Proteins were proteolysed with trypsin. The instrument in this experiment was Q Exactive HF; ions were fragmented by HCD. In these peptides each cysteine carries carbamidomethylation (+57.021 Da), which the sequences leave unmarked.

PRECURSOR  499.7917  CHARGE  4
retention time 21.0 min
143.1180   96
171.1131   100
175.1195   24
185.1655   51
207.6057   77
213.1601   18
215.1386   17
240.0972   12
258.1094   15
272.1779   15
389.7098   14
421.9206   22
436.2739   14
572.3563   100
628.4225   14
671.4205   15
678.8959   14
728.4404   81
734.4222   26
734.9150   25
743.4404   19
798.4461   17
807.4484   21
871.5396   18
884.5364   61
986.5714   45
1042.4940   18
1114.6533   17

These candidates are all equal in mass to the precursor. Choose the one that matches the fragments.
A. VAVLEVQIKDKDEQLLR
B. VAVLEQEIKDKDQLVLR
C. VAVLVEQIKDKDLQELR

B; VAVLEQEIKDKDQLVLR. The counts of b and y ions that match are 4 for A, 10 for B and 3 for C.

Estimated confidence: 0.99
Ions assigned: {"175.1195": "y1", "628.4225": "y5", "743.4404": "y6", "871.5396": "y7", "436.2739": "y7(2+)", "986.5714": "y8", "1114.6533": "y9", "678.8959": "y11(2+)", "807.4484": "y13(2+)", "171.1131": "b2", "734.4222": "y12-NH3(2+)", "798.4461": "y13-H2O(2+)", "143.1180": "a2", "185.1655": "internal VL-CO", "213.1601": "internal VL", "240.0972": "internal EQ-H2O", "258.1094": "internal EQ"}